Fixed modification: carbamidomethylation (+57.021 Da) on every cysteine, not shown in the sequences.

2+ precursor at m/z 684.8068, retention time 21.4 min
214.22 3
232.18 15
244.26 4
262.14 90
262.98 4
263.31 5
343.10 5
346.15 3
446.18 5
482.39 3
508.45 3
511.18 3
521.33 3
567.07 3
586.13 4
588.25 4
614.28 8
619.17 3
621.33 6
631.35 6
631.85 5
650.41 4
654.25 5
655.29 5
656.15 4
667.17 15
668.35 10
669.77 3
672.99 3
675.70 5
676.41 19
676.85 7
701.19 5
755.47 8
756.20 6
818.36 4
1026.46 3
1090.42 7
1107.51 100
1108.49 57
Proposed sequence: RGEAAESFGSDSR
Conf.: firm
Other contenders: n/a
Modified residues: none | Elemental formula: C54H85N19O23 | Precursor mass error: -5.5 ppm | Share of listed intensity explained: 67% | Bonds covered: 6 of 12 | Source protein: ENTH domain-containing protein (AB1Y20_016550, A0AB34ID40) | Location: 368-380 | Organism: Prymnesium parvum | Stretches of unproven order: R1-G2, A4-E6, G9-D11, S12-R13
Assigned peaks:
- b2, 214.22
- y2-H2O, 244.26
- y2, 262.14
- b3, 343.10
- y4-H2O, 446.18
- y5, 521.33
- b6, 614.28
- y6-H2O, 650.41
- b7, 701.19
- y7, 755.47
- y10, 1026.46
- b11-NH3, 1090.42
- b11, 1107.51
- b11 isotope, 1108.49

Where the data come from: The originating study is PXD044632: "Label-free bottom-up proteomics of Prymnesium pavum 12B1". In terms of species, the sample is from Prymnesium parvum. The sample: strain: 12B1; material: lyophilized cell pellet; extract: tryptic peptides (urea/SDS lysate). The protease used was trypsin. Recorded with CID fragmentation (instrument: Orbitrap Fusion). Low-resolution MS/MS; allow 0.5 m/z on fragment masses.